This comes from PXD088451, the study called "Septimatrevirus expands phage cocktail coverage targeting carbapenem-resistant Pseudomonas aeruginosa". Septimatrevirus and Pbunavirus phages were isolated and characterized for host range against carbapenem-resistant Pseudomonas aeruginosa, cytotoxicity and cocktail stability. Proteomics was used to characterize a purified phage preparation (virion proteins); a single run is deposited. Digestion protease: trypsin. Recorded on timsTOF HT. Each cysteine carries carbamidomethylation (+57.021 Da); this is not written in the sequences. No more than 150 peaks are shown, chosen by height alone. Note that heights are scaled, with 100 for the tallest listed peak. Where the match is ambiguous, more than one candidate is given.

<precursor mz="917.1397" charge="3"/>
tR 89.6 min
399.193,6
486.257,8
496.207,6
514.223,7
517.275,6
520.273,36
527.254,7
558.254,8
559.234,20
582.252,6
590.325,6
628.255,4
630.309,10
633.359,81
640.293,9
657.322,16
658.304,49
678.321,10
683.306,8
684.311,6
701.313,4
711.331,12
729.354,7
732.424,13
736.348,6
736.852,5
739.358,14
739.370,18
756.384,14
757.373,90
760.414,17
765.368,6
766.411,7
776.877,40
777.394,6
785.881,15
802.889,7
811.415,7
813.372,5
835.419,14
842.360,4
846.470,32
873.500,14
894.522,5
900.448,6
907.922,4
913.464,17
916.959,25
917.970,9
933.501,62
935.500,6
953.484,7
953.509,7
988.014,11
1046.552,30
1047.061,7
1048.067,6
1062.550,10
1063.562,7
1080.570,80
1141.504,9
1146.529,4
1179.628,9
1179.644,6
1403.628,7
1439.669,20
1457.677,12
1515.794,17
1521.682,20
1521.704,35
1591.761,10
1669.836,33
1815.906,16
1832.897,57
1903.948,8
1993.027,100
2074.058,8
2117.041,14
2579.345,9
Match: GDN(+0.98)SLAVVPVSDNSTLVFSNVISASGAK
Assignment confidence: medium
Close rivals: none close
Neutral mass: 2748.397 Da
Labelled peaks: 1993.027 [y20] | 757.373 [b8] | 633.359 [y7] | 1080.570 [y11] | 933.501 [y10] | 658.304 [b7] | 520.273 [y6] | 1669.836 [b17] | 846.470 [y9] | 1046.552 [y21++] | 559.234 [b6] | 1439.669 [b15-H2O] | 2117.041 [b21] | 739.358 [b8-H2O] | 732.424 [y8] | 1457.677 [b15] | 988.014 [y20-H2O++] | 1062.550 [y11-H2O] | 630.309 [a7] | 640.293 [b7-H2O] | 1179.628 [y24-NH3++] | 1903.948 [b19] | 1047.061 [y21++ 13C] | 1063.562 [y11-H2O 13C] | 1179.644 [y12] | 590.325 [y12++]